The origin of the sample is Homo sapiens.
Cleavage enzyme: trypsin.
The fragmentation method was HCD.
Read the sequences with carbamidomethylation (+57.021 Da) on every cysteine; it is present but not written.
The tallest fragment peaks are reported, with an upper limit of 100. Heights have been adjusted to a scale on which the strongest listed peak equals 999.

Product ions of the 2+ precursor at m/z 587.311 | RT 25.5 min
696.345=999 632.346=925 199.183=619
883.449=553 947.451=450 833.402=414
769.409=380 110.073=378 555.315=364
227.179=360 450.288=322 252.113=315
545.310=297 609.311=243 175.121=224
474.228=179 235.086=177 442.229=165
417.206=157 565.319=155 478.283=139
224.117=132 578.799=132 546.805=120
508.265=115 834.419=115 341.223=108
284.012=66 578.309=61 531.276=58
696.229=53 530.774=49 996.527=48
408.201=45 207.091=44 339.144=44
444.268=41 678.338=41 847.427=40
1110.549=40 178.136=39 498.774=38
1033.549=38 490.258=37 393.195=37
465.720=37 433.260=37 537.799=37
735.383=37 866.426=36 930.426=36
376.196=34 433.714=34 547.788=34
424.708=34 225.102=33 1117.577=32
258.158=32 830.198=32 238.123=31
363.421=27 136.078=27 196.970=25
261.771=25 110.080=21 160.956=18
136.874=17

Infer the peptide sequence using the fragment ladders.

For the precursor at m/z 587.311 in charge state 2+, the neutral mass is 1172.607 Da.

From a start of water plus a proton (19.018), the y ions read from the C-terminal end:
y1 175.121: +156.103 = R
y ion 508.265: +333.144 = perhaps F + W (order unknown)
y ion 609.311: +101.046 = T
y ion 696.345: +87.034 = S
y ion 833.402: +137.057 = H
y ion 947.451: +114.049 = N
Interval from the last y ion to the full peptide (MH+): 226.16 = tentatively L/I + L/I

b series, N-terminal residue first, counted from a proton (1.007):
b2 227.179: +226.172 = tentatively L/I + L/I
b3 341.223: +114.044 = N
b4 478.283: +137.060 = H
b5 565.319: +87.036 = S

That gives [226.172]NHST[333.144]R; these steps do not settle the rest.

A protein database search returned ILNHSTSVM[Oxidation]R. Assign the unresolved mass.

IL accounts for the 226.172 gap (calc. 226.168).
SVM[Oxidation] accounts for the 333.144 gap (calc. 333.136).
Its calculated mass is 1172.597 Da, and the precursor gives 1172.607.

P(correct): 0.99
Peak annotations: {"immonium H": 110.073, "y1": 175.121, "a2": 199.183, "internal HS-H2O": 207.091, "internal NH-CO": 224.117, "internal HS": 225.102, "b2": 227.179, "internal NH": 252.113, "y2-CH4SO": 258.158, "internal NHS": 339.144, "b3": 341.223, "y7-H2O++": 408.201, "y7++": 417.206, "y8-CH4SO++": 442.229, "a4": 450.288, "y8-NH3++": 465.720, "y8++": 474.228, "b4": 478.283, "y9-CH4SO++": 498.774, "y4": 508.265, "y9++": 530.774, "y9++ 13C": 531.276, "y5-CH4SO": 545.310, "prec-CH4SO++": 555.315, "b5": 565.319, "prec-H2O++": 578.309, "prec-NH3++": 578.799, "y5": 609.311, "y6-CH4SO": 632.346, "y6-H2O": 678.338, "y6": 696.345, "b7-H2O": 735.383, "y7-CH4SO": 769.409, "y7": 833.402, "y8-CH4SO": 883.449, "y8-NH3": 930.426, "y8": 947.451}